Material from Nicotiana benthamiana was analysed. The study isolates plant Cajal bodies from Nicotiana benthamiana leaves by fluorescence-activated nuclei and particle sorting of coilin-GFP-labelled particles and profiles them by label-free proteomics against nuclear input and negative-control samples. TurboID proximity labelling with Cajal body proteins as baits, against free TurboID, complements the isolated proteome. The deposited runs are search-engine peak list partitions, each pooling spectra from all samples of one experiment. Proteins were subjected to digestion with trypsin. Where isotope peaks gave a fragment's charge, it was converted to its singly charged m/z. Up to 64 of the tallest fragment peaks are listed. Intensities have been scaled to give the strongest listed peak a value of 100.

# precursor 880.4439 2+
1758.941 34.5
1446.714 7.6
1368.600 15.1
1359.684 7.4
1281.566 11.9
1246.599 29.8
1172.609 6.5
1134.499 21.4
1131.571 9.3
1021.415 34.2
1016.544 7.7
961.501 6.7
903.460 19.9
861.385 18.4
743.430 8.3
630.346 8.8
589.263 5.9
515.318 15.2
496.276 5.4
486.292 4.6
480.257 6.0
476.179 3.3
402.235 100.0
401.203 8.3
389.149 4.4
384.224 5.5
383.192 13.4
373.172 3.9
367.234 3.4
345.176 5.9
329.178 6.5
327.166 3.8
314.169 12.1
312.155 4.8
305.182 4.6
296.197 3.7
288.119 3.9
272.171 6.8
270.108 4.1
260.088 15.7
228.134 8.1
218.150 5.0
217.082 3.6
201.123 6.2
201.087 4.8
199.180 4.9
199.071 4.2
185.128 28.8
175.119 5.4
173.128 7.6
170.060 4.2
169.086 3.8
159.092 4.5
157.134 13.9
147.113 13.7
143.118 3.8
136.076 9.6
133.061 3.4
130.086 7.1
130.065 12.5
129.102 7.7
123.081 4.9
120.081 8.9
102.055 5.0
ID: LAESIDDLC[+57.0215]LDIPSAK (99%)
Modified residues: carbamidomethylation on C9
Elemental formula: C75H126N18O28S
Share of listed intensity explained: 55%
Backbone bonds with an ion: 14 of 15
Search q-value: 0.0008
Precursor neutral mass: 1758.873 Da
Matched peaks: 147.11 [y1], 218.15 [y2], 305.18 [y3], 402.24 [y4], 515.32 [y5], 630.35 [y6], 743.43 [y7], 903.46 [y8], 1016.54 [y9], 1131.57 [y10], 1246.60 [y11], 1359.68 [y12], 1446.71 [y13], 185.13 [b2], 314.17 [b3], 401.20 [b4], 129.10 [y1-H2O], 130.09 [y1-NH3], 201.12 [y2-NH3], 384.22 [y4-H2O], 383.19 [b4-H2O], 496.28 [b5-H2O], 157.13 [a2], 199.07 [int. ES-H2O], 201.09 [int. AE], 217.08 [int. ES], 270.11 [int. AES-H2O], 288.12 [int. AES], 389.15 [int. DLC[+57.0215]], 102.06 [imm. E]